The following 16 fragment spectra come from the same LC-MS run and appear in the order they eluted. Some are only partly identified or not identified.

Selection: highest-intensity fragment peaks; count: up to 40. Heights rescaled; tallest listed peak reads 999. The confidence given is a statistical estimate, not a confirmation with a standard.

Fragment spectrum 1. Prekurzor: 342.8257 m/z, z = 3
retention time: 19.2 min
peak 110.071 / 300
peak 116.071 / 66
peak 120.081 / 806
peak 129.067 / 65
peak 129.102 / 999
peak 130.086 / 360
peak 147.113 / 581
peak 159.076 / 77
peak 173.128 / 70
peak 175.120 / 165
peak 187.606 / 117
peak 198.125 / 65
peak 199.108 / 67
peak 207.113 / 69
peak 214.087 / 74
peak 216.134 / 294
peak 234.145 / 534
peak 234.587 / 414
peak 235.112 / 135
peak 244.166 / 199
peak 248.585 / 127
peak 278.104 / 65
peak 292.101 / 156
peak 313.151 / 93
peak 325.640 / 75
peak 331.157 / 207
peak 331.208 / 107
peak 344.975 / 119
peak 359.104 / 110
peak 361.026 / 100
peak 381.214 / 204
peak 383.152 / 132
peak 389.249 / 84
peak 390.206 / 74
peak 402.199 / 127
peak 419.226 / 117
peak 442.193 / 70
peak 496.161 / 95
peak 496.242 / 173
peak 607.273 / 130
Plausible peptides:
  M[+15.9949]ND[-18.0106]HSISPK [0.75]
  M[+15.9949]NDHS[-18.0106]ISPK [0.05]
  other [0.20]
Assigned peaks for the leading candidate:
129.102  y1-H2O
147.113  y1
130.086  y1-NH3
110.071  Imm-H
244.166  y2
292.101  b5²⁺
383.152  b7-H2O²⁺
248.585  b4²⁺
359.104  b3
496.161  b4

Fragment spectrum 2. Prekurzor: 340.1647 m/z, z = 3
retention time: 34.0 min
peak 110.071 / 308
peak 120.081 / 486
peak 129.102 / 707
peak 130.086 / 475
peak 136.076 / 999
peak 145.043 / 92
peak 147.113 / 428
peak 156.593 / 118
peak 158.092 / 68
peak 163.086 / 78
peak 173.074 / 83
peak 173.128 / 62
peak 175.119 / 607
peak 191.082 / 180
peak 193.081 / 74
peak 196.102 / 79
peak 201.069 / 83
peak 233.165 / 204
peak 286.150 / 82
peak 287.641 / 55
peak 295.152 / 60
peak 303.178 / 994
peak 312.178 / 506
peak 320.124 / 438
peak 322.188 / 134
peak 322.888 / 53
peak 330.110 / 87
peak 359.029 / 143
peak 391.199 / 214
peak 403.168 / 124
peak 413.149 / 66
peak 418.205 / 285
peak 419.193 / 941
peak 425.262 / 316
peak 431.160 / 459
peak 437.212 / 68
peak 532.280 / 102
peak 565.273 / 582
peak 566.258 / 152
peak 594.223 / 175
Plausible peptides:
  M[+15.9949]AET[-18.0106]YLHR [0.45]
  M[+15.9949]AE[-18.0106]TYLHR [0.40]
  other [0.15]
Assigned peaks for the leading candidate:
136.076  Imm-Y
175.119  y1
312.178  y2
431.160  b4
320.124  a3
425.262  y3
110.071  Imm-H
594.223  b5
403.168  a4
156.593  y2²⁺
330.110  b3-H2O
201.069  b2-H2O
286.150  y4-NH3²⁺
158.092  y1-NH3
413.149  b4-H2O
295.152  y2-NH3

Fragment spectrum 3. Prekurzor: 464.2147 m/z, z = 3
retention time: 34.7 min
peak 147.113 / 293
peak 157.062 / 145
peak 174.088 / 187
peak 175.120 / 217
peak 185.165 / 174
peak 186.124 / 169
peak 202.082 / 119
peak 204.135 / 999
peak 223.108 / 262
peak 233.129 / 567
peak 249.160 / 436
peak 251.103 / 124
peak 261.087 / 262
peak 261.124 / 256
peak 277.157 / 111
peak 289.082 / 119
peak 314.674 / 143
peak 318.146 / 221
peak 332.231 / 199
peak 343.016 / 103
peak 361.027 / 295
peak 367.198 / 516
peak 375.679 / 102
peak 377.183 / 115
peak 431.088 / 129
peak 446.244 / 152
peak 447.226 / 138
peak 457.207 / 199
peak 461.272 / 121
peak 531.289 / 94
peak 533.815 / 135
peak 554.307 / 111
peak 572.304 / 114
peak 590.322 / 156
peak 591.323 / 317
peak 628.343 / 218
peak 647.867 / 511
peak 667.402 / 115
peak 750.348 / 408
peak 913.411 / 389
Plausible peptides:
  NSYIYC[+57.0215]EEK[+57.0215]K [0.55]
  NSYIYC[+57.0215]EEKK[+57.0215] [0.20]
  other [0.25]
Assigned peaks for the leading candidate:
750.348  y5
913.411  y6
147.113  y1
332.231  y2
457.207  y6²⁺
174.088  a2
590.322  y4
461.272  y3
202.082  b2
572.304  y4-H2O
375.679  y5²⁺

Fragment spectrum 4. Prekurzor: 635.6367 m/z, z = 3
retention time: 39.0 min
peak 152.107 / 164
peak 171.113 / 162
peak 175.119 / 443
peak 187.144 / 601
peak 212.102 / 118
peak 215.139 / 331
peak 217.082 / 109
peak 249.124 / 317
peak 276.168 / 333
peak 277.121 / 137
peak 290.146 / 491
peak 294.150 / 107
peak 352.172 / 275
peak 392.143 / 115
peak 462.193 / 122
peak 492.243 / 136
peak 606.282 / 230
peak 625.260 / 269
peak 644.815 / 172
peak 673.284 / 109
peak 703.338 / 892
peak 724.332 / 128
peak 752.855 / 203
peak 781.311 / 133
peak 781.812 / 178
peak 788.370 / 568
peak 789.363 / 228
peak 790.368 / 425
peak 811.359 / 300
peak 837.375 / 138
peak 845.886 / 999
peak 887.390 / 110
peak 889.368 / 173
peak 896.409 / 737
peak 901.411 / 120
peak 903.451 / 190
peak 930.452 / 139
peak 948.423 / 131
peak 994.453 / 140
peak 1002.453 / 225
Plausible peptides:
  LTDATDRNDLSPNSETR [0.99]
Assigned peaks:
845.886  y15²⁺
703.338  y6
896.409  y16²⁺
187.144  a2
788.370  y14²⁺
175.119  y1
790.368  y7
276.168  y2
215.139  b2
352.172  y6²⁺
606.282  y5
1002.453  b9
752.855  y13²⁺
903.451  y8
644.815  y11²⁺
837.375  y15-NH3²⁺
492.243  y4
212.102  internal PN
217.082  internal TD

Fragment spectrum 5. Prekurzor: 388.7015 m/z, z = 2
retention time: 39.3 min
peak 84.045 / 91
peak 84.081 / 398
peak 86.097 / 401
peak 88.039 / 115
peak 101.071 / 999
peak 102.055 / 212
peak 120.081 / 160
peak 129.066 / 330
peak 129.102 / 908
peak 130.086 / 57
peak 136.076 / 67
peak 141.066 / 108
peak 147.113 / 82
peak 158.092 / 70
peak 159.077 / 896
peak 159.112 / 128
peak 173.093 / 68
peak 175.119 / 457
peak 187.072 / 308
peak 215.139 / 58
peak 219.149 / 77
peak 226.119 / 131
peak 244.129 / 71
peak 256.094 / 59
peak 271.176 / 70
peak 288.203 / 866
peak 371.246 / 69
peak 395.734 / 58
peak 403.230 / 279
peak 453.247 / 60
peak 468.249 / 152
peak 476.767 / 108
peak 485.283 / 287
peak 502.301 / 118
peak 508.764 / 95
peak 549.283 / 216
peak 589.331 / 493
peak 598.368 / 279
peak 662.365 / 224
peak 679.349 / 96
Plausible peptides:
  DASVDLR selected as M+1 [0.99]
Assigned peaks:
159.077  a2
288.203  y2
589.331  y5
175.119  y1
86.097  Imm-L/I
187.072  b2
403.230  y3
502.301  y4
88.039  a1
271.176  y2-NH3
158.092  y1-NH3
256.094  b3-H2O

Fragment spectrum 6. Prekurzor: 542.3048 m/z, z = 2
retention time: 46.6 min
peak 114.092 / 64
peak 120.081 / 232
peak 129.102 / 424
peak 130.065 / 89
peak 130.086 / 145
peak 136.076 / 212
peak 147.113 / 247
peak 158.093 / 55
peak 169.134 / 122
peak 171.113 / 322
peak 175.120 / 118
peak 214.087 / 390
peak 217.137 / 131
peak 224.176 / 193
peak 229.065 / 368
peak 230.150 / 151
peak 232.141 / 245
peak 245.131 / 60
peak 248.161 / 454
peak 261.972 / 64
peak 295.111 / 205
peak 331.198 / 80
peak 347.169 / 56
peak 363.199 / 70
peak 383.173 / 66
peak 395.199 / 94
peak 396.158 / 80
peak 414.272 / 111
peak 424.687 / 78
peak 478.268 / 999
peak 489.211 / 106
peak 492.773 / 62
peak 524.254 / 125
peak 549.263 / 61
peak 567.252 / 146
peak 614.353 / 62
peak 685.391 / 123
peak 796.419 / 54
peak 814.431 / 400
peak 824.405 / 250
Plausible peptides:
  [+42.0106]-VKEAAEGPLK [0.60]
  VK[+42.0106]EAAEGPLK [0.30]
Assigned peaks for the leading candidate:
129.102  y1-H2O
814.431  y8
147.113  y1
130.086  y1-NH3
685.391  y7
414.272  y4
114.092  a1
614.353  y6
796.419  y8-H2O

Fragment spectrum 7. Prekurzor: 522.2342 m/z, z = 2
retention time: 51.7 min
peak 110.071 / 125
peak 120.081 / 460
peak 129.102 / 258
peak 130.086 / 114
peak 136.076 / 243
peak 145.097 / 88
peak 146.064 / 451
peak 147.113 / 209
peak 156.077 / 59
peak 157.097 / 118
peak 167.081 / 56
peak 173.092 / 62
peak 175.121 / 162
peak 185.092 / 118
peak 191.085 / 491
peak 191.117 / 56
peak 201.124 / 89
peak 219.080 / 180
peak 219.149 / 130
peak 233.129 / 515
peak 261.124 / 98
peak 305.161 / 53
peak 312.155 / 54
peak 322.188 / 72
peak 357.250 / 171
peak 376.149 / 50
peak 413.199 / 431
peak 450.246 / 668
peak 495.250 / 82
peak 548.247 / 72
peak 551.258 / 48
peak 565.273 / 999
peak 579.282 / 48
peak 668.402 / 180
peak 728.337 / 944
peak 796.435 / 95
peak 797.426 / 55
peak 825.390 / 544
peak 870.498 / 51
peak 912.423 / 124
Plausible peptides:
  MSPYN[+0.9840]QFR [0.98]
Assigned peaks:
565.273  y4
728.337  y5
450.246  y3
825.390  y6
233.129  internal PY-CO
191.085  a2
120.081  Imm-F
413.199  y6²⁺
136.076  Imm-Y
219.080  b2
175.121  y1
912.423  y7
185.092  internal SP
157.097  internal SP-CO
261.124  internal PY
322.188  y2
548.247  y4-NH3
167.081  internal SP-H2O
305.161  y2-NH3
376.149  internal PYN[+0.9840]

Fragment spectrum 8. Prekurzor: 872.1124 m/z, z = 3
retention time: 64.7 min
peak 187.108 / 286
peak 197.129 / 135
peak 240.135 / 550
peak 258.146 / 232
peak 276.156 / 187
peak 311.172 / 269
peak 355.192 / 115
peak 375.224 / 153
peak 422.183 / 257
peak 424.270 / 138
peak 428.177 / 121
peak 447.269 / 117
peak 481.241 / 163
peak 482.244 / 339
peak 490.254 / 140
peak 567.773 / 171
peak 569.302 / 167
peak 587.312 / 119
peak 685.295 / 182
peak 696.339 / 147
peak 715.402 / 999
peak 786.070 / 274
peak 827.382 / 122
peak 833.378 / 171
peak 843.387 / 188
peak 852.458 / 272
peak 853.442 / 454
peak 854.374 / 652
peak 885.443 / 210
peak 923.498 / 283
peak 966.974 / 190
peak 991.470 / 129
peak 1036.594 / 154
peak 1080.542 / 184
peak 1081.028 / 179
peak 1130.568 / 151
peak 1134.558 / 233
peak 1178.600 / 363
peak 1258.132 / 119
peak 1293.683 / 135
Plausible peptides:
  VSAPVNLYHSHDAWLAHPKDVEK selected as M+1 [0.98]
Assigned peaks:
715.402  y6
240.135  b3-H2O
1178.600  y20²⁺
187.108  b2
923.498  y8
786.070  y20³⁺
852.458  y7
311.172  internal PVN
258.146  b3
885.443  y15²⁺
966.974  y16²⁺
276.156  y2
1080.542  y18²⁺
1036.594  y9
375.224  y3
696.339  b13²⁺
490.254  y4
197.129  internal PV
1293.683  y11

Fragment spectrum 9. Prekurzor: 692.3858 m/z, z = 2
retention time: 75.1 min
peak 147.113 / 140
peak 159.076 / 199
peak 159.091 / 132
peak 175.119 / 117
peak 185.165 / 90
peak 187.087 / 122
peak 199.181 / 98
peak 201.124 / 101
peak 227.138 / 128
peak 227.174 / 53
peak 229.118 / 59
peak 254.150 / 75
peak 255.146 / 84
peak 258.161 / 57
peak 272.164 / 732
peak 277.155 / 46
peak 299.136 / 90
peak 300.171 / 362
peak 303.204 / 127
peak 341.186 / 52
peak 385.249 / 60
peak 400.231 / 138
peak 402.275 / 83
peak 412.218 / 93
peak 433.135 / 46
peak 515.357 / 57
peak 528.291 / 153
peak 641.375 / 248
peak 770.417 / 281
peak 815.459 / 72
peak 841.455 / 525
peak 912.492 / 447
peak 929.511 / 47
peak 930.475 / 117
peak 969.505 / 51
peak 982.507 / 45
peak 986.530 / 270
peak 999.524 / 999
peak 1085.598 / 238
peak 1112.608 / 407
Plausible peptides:
  SAILSAAELQQPR [0.75]
  other [0.25]
Assigned peaks:
999.524  y9
272.164  b3
841.455  y7
912.492  y8
1112.608  b11
770.417  y6
641.375  y5
159.076  b2
528.291  y4
400.231  y3
175.119  y1
201.124  internal LS
199.181  internal IL-CO
255.146  y2-NH3
254.150  b3-H2O
385.249  b4
227.174  internal IL
982.507  y9-NH3

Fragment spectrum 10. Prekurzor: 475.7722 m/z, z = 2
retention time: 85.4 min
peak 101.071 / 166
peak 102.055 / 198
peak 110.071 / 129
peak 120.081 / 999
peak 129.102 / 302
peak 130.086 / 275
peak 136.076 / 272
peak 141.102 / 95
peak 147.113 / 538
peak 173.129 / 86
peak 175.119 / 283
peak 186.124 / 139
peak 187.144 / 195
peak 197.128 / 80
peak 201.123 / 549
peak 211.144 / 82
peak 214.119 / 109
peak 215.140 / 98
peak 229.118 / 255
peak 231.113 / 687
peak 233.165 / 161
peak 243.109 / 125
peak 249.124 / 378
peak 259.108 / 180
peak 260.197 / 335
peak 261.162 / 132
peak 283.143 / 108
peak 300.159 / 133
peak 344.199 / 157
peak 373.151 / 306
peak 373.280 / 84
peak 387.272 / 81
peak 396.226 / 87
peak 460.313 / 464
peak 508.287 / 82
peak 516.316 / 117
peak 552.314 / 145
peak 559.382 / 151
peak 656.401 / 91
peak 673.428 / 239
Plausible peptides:
  EFNVSLLK selected as M+1 [0.99]
Assigned peaks:
120.081  Imm-F
201.123  internal SL
147.113  y1
460.313  y4
249.124  a2
260.197  y2
373.151  b3-H2O
129.102  y1-H2O
130.086  y1-NH3
673.428  y6
102.055  a1
259.108  b2-H2O
559.382  y5
186.124  internal NV-CO
214.119  internal NV
656.401  y6-NH3
173.129  internal SL-CO
373.280  y3

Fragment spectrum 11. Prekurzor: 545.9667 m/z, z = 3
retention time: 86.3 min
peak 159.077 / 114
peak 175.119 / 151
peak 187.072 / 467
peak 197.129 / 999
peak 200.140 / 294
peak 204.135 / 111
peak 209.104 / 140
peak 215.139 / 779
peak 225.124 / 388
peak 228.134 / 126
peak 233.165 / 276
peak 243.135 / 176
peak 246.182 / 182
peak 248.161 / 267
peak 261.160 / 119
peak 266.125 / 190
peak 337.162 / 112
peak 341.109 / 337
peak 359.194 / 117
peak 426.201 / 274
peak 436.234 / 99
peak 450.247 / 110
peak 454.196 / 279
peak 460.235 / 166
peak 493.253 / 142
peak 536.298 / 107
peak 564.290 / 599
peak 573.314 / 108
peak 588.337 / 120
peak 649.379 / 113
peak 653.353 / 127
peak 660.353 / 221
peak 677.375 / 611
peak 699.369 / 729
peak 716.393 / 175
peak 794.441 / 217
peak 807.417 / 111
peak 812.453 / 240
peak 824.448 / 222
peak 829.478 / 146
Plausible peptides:
  NIAHGALFLQ[-17.0265]DNLVK [0.55]
  other [0.45]
Assigned peaks:
699.369  y6
677.375  b7
564.290  b6
341.109  internal Q[-17.0265]DN
200.140  a2
454.196  internal LQ[-17.0265]DN
812.453  y7
824.448  b8
660.353  b7-NH3
794.441  y7-H2O
266.125  internal AHG
246.182  y2
493.253  b5
228.134  b2
588.337  y5
649.379  a7
337.162  internal AHGA
807.417  b8-NH3
536.298  a6
436.234  b4

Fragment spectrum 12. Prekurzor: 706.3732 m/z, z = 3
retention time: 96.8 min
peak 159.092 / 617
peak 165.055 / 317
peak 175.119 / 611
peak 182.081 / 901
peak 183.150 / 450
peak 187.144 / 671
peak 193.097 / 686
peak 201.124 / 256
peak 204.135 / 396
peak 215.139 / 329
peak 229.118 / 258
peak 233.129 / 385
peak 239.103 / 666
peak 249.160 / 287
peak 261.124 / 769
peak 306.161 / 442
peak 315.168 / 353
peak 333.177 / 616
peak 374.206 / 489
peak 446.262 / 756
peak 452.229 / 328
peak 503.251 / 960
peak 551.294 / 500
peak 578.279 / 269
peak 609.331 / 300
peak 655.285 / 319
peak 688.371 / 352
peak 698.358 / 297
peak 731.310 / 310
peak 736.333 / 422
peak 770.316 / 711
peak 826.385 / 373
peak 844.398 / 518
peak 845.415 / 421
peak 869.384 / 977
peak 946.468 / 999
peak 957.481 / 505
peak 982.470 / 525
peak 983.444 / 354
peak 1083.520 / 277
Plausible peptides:
  GHYTAGGSILVLPITGDGQMK selected as M+2 [0.90]
Assigned peaks:
946.468  y9
261.124  y2-NH3
844.398  b9
957.481  b10
736.333  y7
826.385  b9-H2O
731.310  b8

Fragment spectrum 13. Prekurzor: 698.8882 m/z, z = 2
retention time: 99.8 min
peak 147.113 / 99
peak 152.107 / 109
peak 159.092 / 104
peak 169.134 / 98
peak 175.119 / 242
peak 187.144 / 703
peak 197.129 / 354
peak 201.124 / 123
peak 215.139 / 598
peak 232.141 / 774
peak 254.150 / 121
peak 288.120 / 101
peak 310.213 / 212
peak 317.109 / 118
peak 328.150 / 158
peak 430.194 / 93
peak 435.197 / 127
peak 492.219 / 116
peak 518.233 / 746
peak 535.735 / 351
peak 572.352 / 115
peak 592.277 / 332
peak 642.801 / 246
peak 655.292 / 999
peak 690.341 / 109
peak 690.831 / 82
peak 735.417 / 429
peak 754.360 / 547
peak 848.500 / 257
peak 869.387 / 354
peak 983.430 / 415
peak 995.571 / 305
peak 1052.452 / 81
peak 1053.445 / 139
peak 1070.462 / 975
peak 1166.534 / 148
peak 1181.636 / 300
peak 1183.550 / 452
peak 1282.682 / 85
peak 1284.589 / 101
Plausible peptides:
  LTGEFIYNGILR selected as M+1 [0.99]
Assigned peaks:
187.144  a2
215.139  b2
735.417  y6
197.129  b2-H2O
995.571  y8
1181.636  y10
848.500  y7
175.119  y1
254.150  b3-H2O
572.352  y5
288.120  internal TGE
1282.682  y11

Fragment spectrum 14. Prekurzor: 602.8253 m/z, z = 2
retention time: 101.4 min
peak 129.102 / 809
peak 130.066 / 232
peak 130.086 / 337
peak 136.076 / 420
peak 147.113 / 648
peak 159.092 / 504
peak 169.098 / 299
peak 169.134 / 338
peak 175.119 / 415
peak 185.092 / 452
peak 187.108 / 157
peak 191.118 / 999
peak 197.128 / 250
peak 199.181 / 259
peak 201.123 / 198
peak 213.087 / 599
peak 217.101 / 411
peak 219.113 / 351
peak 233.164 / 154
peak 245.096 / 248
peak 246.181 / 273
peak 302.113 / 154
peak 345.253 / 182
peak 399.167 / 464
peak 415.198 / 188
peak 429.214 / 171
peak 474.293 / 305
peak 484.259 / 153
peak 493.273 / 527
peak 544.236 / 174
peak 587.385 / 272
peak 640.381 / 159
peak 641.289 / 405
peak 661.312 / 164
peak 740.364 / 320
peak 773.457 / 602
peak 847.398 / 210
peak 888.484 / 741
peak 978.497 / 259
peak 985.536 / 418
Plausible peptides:
  FAPDWIEVVK selected as M+1 [0.99]
Assigned peaks:
191.118  a2
129.102  y1-H2O
888.484  y7
147.113  y1
773.457  y6
213.087  internal PD
493.273  y8²⁺
159.092  Imm-W
399.167  internal PDW
185.092  internal PD-CO
985.536  y8
641.289  internal PDWIE
219.113  b2
130.086  y1-NH3
740.364  internal PDWIEV
474.293  y4
169.098  internal AP
246.181  y2
415.198  internal DWI
345.253  y3
429.214  internal WIE
302.113  internal DW

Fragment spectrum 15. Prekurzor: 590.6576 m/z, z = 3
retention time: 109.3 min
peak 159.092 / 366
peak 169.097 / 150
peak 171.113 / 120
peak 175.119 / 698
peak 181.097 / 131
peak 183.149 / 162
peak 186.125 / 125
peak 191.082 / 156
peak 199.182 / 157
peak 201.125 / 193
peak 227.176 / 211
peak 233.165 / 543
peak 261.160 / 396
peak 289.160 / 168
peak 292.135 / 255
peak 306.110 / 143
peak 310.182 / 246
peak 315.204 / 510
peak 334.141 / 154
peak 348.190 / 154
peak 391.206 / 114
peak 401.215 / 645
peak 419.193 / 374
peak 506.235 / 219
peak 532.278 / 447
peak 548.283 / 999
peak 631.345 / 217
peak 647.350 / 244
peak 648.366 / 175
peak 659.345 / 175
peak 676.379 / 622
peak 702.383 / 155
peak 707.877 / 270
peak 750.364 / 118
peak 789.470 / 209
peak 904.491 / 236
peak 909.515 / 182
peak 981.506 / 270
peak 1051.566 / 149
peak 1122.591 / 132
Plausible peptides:
  KGDLLVAFDIKFPER, carrying a sodium ion in place of a proton (+21.982 Da) at an undetermined site [0.90]
Assigned peaks:
548.283  y4
175.119  y1
401.215  y3
676.379  y5
532.278  b5-NH3
419.193  b4-NH3
981.506  b9
904.491  y7
631.345  b6-NH3
227.176  internal LL
789.470  y6
659.345  y5-NH3
648.366  b6
199.182  internal LL-CO
702.383  b7-NH3
334.141  internal AFD
169.097  b2-NH3
1051.566  y8
306.110  b3-NH3
1122.591  y9
186.125  b2
171.113  internal VA

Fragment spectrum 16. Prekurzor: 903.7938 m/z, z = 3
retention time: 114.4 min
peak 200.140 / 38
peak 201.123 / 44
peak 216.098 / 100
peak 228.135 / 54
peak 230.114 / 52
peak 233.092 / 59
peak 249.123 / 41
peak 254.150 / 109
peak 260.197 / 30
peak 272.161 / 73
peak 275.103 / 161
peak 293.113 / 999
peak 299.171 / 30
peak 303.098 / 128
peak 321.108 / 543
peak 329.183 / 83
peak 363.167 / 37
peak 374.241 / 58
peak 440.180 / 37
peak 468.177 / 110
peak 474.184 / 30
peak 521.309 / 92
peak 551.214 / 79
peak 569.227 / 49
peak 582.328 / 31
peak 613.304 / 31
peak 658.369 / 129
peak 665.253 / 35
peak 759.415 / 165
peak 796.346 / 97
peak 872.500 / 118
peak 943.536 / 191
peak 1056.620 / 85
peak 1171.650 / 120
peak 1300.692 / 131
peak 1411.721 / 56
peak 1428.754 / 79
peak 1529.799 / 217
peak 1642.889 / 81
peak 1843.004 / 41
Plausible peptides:
  [+42.0106]-DYFTNLASLLTQEDIALTHFNLK [0.90]
Assigned peaks:
293.113  a2
321.108  b2
1529.799  y13
943.536  y8
759.415  y6
1300.692  y11
658.369  y5
303.098  b2-H2O
1171.650  y10
872.500  y7
468.177  b3
254.150  internal LAS-H2O
216.098  internal TN
796.346  b6
521.309  y4
1056.620  y9
329.183  internal TNL
1642.889  y14
1428.754  y12
551.214  b4-H2O
272.161  internal LAS
374.241  y3
1411.721  y12-NH3
228.135  internal NL
230.114  internal TQ
569.227  b4
201.123  internal SL
249.123  internal FT
1843.004  y16
200.140  internal NL-CO
363.167  internal FTN
440.180  a3
665.253  b5-H2O
474.184  internal TQED
260.197  y2
299.171  internal NLA

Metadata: Material from Bombyx mori was analysed. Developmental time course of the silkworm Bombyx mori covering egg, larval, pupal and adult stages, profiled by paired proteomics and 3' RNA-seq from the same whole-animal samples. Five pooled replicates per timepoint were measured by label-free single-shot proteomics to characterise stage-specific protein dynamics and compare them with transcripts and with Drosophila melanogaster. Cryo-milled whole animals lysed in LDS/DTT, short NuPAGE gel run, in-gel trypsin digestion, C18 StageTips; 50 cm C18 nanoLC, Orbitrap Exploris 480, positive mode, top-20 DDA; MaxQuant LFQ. Sample details: material: whole animal; time: egg, freshly laid (white); stage: egg. Digestion protease: trypsin. The peptide ions were fragmented by HCD; the mass spectrometer was Orbitrap Exploris 480.